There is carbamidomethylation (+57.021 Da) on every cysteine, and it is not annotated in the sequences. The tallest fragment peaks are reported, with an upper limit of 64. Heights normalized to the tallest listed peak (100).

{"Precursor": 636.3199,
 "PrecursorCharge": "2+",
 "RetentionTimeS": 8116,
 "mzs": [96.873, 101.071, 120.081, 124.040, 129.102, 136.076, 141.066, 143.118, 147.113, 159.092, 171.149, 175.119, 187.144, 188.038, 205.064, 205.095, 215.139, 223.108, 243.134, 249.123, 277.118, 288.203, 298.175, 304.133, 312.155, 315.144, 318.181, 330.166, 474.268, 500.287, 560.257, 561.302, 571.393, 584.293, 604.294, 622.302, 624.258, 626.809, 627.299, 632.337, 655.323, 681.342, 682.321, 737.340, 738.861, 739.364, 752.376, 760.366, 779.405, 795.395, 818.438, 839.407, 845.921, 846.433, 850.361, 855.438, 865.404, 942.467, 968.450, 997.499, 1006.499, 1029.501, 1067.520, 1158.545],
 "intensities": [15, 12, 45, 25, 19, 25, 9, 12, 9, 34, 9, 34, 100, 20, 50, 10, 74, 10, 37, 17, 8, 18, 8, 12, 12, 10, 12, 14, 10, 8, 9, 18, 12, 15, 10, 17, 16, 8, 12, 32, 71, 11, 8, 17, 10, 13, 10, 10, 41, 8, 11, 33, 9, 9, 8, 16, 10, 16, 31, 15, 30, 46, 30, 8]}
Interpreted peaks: y1 at 175.119, y2 at 288.203, y4 at 474.268, y5 at 561.302, y6 at 632.337, y7 at 779.405, y8 at 942.467, y9 at 1029.501, y10 at 1158.545, b2 at 243.134, b3 at 330.166, b3-H2O at 312.155, a2 at 215.139, imm. F at 120.081, imm. Y at 136.076
Ranked matches:
- LESYFASGELR, very strong
Modifications: none | Monoisotopic mass: 1270.6194 Da | Mass error: +4.6 ppm | Matched intensity: 33% | Neutral mass: 1270.625 Da | Cleavage: one end was not made by the enzyme

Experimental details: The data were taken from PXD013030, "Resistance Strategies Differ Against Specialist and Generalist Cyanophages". The study examines how naturally resistant marine Synechococcus cyanobacteria resist infection by specialist and generalist cyanophages, and whether resistance acts outside the cell (blocking entry) or inside it (arrest during infection). Proteomics was run on cyanobacterial cultures infected with cyanophages, plus an uninfected culture. Experimental condition: organism: Synechococcus; treatment: cyanophage infection. Protease for the digest: trypsin. The spectra come from Q Exactive, and fragmentation was by HCD.